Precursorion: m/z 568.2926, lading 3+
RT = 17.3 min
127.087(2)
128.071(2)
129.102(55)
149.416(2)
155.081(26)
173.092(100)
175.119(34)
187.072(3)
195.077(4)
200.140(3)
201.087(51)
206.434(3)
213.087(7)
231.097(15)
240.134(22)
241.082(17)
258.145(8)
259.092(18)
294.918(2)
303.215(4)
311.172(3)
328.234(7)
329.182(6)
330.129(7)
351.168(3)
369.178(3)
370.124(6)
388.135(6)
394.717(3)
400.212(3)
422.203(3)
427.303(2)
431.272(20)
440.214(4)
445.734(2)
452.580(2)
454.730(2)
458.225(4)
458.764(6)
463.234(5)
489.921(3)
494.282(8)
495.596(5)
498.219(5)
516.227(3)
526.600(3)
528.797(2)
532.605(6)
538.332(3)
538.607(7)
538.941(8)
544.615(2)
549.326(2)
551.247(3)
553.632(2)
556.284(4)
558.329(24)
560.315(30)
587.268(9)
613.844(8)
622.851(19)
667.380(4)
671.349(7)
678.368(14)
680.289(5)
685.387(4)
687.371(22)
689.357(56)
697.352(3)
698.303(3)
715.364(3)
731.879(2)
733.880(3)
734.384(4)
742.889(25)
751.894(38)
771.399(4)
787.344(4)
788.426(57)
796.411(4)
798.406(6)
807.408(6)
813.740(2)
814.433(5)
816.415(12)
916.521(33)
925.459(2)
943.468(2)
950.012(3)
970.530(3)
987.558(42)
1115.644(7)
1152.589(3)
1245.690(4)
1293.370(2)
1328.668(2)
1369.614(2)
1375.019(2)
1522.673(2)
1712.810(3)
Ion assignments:
175.119 y1
303.215 y2
431.272 y3
560.315 y4
689.357 y5
788.426 y6
394.717 y6++
916.521 y7
458.764 y7++
987.558 y8
494.282 y8++
1115.644 y9
558.329 y9++
622.851 y10++
687.371 y11++
751.894 y12++
816.415 y13++
544.615 y13+++
201.087 b2
330.129 b3
787.344 b7
458.225 b8++
671.349 y5-H2O
771.399 y6-NH3
970.530 y8-NH3
549.326 y9-H2O++
613.844 y10-H2O++
678.368 y11-H2O++
742.889 y12-H2O++
807.408 y13-H2O++
698.303 b6-H2O
173.092 a2
200.140 internal-KA
231.097 internal-EE-CO
240.134 internal-EK-H2O
241.082 internal-EE-H2O
258.145 internal-EK
259.092 internal-EE
311.172 internal-EKA-H2O
328.234 internal-KAK
329.182 internal-EKA
370.124 internal-EEE-H2O
388.135 internal-EEE
427.303 internal-KAKV
516.227 internal-EEEK
Match: AEEEEKAKVEEQKR
Chance of being right: 99%
Other candidates: none found
PTMs: none; Chemical formula: C70H119N21O28; Theoretical neutral mass: 1701.8533 Da; Source protein: Caldesmon (CALD1, Q05682); Protein positions: 375-388; Species: Homo sapiens; Observed mass: 1701.856 Da; Order taken from the database: none

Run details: The material is from Homo sapiens. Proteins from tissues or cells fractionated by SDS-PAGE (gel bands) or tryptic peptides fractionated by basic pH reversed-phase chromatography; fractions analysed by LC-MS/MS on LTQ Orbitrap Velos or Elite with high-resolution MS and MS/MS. Sample conditions: clinical group: histologically normal; time: adult; material: gallbladder; extract: basic reversed-phase peptide fractionation; method: basic reversed-phase fractionation, LTQ Orbitrap Elite; fraction: 08. Protease used: trypsin. Fragmentation method: HCD.